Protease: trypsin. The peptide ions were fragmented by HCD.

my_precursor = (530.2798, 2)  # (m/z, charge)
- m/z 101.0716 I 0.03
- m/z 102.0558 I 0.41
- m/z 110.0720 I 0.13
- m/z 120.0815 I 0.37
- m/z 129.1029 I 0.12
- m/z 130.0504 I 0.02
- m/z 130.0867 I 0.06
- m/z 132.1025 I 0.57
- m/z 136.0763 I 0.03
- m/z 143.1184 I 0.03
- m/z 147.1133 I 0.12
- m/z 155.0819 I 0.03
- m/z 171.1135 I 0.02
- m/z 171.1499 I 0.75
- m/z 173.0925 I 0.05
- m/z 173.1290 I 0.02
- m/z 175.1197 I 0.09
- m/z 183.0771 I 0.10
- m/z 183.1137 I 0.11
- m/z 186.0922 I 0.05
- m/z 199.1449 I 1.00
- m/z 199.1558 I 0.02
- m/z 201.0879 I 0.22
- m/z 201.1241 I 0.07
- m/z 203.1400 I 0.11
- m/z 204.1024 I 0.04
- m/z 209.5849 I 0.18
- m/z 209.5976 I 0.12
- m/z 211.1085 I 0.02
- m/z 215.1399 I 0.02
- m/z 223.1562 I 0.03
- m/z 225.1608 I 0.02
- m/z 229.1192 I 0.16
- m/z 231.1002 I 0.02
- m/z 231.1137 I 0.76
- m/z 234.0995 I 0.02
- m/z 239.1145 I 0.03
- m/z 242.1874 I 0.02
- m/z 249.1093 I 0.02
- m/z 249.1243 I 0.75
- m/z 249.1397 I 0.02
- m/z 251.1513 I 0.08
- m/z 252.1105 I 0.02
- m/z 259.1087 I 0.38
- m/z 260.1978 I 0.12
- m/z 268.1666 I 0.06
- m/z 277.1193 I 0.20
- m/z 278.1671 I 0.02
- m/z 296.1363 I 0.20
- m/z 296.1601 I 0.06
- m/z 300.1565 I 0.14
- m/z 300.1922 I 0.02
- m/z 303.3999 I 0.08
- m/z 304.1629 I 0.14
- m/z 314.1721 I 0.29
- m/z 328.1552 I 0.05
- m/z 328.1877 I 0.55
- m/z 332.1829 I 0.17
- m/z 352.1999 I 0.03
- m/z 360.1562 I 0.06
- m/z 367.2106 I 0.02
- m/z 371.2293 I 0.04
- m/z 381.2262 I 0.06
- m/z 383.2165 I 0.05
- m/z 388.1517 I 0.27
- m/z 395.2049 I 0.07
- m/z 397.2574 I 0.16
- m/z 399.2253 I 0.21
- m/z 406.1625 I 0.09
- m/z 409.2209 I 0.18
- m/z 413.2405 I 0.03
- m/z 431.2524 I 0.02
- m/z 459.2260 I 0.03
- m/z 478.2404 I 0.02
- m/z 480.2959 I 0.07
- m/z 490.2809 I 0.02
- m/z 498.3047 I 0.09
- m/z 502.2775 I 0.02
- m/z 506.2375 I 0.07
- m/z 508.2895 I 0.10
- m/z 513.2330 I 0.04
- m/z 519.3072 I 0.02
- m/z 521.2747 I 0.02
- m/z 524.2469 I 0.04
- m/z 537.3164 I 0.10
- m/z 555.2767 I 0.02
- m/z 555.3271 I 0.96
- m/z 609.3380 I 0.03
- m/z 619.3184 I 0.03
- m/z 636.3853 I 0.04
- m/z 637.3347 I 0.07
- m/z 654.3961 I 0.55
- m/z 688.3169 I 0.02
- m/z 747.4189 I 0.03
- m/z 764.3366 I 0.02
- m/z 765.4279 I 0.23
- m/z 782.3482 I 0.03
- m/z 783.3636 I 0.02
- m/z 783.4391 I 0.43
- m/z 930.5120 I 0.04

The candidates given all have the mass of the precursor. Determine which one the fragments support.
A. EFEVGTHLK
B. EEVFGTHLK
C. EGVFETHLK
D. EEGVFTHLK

A

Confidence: 99%
Ion assignments:
* 102.06 = a(1)
* 110.07 = Imm-H
* 120.08 = Imm-F
* 129.10 = y(1)-H2O
* 130.09 = y(1)-NH3
* 147.11 = y(1)
* 201.12 = EV-CO internal
* 211.11 = EV-H2O internal
* 223.16 = HL-CO internal
* 229.12 = EV internal
* 239.11 = TH internal
* 242.19 = y(2)-H2O
* 249.12 = a(2)
* 251.15 = HL internal
* 259.11 = b(2)-H2O
* 260.20 = y(2)
* 277.12 = b(2)
* 278.17 = y(5)++
* 296.14 = GTH internal
* 352.20 = THL internal
* 383.22 = y(7)-H2O++
* 388.15 = b(3)-H2O
* 395.20 = VGTH internal
* 397.26 = y(3)
* 406.16 = b(3)
* 409.22 = GTHL internal
* 480.30 = y(4)-H2O
* 498.30 = y(4)
* 521.27 = prec-H2O++
* 537.32 = y(5)-H2O
* 555.33 = y(5)
* 636.39 = y(6)-H2O
* 654.40 = y(6)
* 765.43 = y(7)-H2O
* 782.35 = b(7)-H2O
* 783.44 = y(7)
* 930.51 = y(8)